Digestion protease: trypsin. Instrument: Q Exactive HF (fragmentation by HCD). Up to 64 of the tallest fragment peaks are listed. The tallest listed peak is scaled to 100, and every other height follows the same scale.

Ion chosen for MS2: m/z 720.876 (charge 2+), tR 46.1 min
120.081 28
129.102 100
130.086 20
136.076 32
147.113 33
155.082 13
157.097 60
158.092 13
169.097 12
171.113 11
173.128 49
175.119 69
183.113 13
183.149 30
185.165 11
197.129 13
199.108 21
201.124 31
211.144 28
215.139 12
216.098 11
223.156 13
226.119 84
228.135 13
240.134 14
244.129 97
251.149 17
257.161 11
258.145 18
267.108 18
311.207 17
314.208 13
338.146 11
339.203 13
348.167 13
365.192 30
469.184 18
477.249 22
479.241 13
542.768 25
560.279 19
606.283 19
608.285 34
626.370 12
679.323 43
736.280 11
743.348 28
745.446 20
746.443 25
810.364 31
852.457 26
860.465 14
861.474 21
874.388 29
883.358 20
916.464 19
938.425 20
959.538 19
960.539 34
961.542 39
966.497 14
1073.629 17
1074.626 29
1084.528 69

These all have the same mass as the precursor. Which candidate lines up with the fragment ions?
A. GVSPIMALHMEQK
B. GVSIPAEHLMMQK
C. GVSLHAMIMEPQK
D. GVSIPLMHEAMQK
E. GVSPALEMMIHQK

GVSIPLMHEAMQK, labeled D. Matched b and y ions by option: 3 for A, 5 for B, 5 for C, 8 for D and 3 for E.

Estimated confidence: 99%
Peak labels:
129.102,a2
244.129,b3
226.119,b3-H2O
1084.528,y9
157.097,b2
679.323,int. PLMHEA
608.285,int. PLMHE
147.113,y1
874.388,y7
743.348,y6
542.768,y9++
477.249,y4
130.086,y1-NH3
469.184,int. MHEA
258.145,y2-NH3
479.241,int. PLMH
339.203,b4-H2O
338.146,int. HEA
257.161,y2-H2O